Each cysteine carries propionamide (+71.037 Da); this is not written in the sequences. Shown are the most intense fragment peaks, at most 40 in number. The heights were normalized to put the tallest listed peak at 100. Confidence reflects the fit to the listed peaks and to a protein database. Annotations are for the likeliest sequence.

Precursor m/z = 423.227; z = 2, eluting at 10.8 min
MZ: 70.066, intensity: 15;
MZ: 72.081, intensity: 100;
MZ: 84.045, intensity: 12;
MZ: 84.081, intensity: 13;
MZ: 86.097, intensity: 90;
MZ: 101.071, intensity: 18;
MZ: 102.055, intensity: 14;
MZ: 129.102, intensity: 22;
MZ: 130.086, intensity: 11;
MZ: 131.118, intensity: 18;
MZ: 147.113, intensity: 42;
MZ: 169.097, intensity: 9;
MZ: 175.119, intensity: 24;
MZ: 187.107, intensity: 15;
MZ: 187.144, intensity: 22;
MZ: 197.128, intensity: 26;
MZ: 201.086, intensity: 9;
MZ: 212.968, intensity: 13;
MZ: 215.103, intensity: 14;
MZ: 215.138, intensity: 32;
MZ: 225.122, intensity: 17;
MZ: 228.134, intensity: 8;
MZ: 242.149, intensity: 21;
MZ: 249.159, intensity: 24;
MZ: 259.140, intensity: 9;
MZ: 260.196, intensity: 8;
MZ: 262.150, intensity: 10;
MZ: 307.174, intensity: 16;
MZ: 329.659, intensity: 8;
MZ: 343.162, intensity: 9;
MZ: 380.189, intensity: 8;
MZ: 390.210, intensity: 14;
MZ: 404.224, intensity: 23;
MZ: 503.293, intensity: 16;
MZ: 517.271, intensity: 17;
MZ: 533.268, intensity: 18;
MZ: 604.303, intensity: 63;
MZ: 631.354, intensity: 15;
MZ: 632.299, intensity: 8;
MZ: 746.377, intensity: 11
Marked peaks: {"immonium V": 72.081, "immonium Q-NH3": 84.045, "immonium L/I": 86.097, "immonium Q": 101.071, "y1": 175.119, "a2": 187.107, "b2": 215.103, "y2": 262.150, "y5-H2O++": 307.174, "b3": 343.162, "y3": 390.210, "y4": 503.293, "y5": 631.354, "y6": 746.377}
Best hit: VDQIQSR
Estimated probability: 99%
Elemental formula: C34H60N12O13
Calculated mass: 844.4403 Da
Bonds covered: 6 of 6
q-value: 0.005
Source protein: Phospholipid-transporting ATPase (ATP11A, A0A3Q1M9T8)
Location: 592-598
Species: Bos taurus
Observed mass: 844.439 Da
Residues whose order the peaks leave open: none

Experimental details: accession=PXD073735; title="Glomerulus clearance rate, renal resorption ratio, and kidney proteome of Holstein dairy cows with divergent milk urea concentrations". The sample comes from Bos taurus. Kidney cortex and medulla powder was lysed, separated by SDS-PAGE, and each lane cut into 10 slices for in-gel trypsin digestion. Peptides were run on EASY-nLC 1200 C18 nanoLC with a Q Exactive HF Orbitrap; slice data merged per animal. Recorded for this sample: strain: German Holstein; material: kidney cortex and medulla; medium: total mixed ration, 15% crude protein. Cleavage enzyme: trypsin. Source instrument: Q Exactive HF.